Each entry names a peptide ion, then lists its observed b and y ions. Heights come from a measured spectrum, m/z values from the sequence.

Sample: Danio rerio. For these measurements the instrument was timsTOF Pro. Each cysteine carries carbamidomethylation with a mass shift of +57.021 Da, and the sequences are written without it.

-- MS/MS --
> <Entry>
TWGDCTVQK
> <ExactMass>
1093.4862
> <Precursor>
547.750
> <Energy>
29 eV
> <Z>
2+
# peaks
(275.17 12) = y2
(288.13 42) = b2
(345.16 12) = b3
(374.24 47) = y3
(475.29 53) = y4
(620.21 16) = b5
(635.32 67) = y5
(750.35 38) = y6
(807.37 100) = y7
(820.33 39) = b7
(993.45 32) = y8

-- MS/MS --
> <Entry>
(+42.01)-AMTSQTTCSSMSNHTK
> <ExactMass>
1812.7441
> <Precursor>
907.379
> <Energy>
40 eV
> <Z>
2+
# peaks
(245.10 26) = b2
(248.16 15) = y2
(346.14 45) = b3
(385.22 100) = y3
(433.18 62) = b4
(499.26 38) = y4
(561.23 14) = b5
(586.29 32) = y5
(662.28 14) = b6
(717.33 50) = y6
(804.37 35) = y7
(891.40 14) = y8
(923.36 26) = b8
(1010.39 28) = b9
(1051.43 30) = y9
(1152.48 30) = y10
(1381.58 15) = y12
(1468.62 32) = y13

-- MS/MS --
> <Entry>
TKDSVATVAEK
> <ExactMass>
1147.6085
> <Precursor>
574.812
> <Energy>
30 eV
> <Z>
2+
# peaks
(230.15 12) = b2
(276.16 17) = y2
(345.18 52) = b3
(347.19 33) = y3
(432.21 25) = b4
(446.26 19) = y4
(531.28 11) = b5
(547.31 29) = y5
(602.31 4) = b6
(618.35 77) = y6
(703.36 9) = b7
(717.41 56) = y7
(802.43 26) = b8
(804.45 25) = y8
(873.47 4) = b9
(919.47 100) = y9
(1002.51 15) = b10
(1047.57 14) = y10

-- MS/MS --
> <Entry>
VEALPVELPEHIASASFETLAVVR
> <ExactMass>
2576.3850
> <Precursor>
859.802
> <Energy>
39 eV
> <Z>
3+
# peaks
(229.12 13) = b2
(274.19 2) = y2
(300.16 58) = b3
(329.72 2) = y6^2
(373.26 3) = y3
(413.24 12) = b4
(444.29 3) = y4
(467.77 2) = y8^2
(510.29 4) = b5
(511.29 1) = y9^2
(546.81 2) = y10^2
(557.38 5) = y5
(590.32 2) = y11^2
(607.82 2) = b11^2
(609.36 3) = b6
(658.42 9) = y6
(664.37 2) = b12^2
(682.38 1) = y13^2
(699.89 2) = b13^2
(738.40 3) = b7
(743.40 3) = b14^2
(750.91 5) = y14^2
(778.92 3) = b15^2
(787.47 8) = y7
(815.43 2) = y15^2
(822.44 1) = b16^2
(851.49 2) = b8
(863.96 17) = y16^2
(895.97 1) = b17^2
(920.50 14) = y17^2
(934.54 4) = y8
(948.54 1) = b9
(960.49 2) = b18^2
(985.02 10) = y18^2
(1011.01 1) = b19^2
(1021.57 6) = y9
(1034.56 7) = y19^2
(1067.56 1) = b20^2
(1083.08 100) = y20^2
(1092.60 3) = y10
(1139.63 5) = y21^2
(1175.14 8) = y22^2
(1179.64 4) = y11
(1214.64 1) = b11
(1239.67 1) = y23^2
(1250.67 5) = y12
(1327.73 1) = b12
(1363.76 1) = y13
(1500.82 1) = y14
(1629.86 1) = y15

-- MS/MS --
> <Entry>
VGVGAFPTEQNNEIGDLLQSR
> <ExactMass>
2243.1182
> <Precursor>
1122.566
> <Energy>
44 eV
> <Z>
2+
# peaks
(313.19 38) = b4
(384.22 32) = b5
(390.21 100) = y3
(503.29 69) = y4
(531.29 91) = b6
(616.38 94) = y5
(628.35 32) = b7
(731.40 100) = y6
(788.43 63) = y7
(858.44 81) = b9
(901.51 100) = y8
(986.49 21) = b10
(1030.55 13) = y9
(1343.62 32) = b13

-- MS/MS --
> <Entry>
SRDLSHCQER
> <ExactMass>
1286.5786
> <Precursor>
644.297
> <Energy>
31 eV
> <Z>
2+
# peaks
(359.17 12) = b3
(432.22 56) = y3
(472.25 19) = b4
(559.28 28) = b5
(592.25 69) = y4
(696.34 38) = b6
(729.31 100) = y5
(816.34 12) = y6
(984.43 28) = b8

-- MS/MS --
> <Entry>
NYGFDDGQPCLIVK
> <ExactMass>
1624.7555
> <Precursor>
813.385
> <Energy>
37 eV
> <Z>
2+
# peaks
(246.18 43) = y2
(278.11 42) = b2
(335.14 43) = b3
(359.27 56) = y3
(472.35 54) = y4
(482.20 40) = b4
(597.23 41) = b5
(632.38 73) = y5
(712.26 52) = b6
(729.43 100) = y6
(769.28 41) = b7
(857.49 48) = y7
(897.34 42) = b8
(914.51 32) = y8
(994.39 34) = b9
(1029.54 12) = y9
(1144.57 36) = y10
(1267.50 22) = b11
(1291.64 10) = y11
(1348.66 12) = y12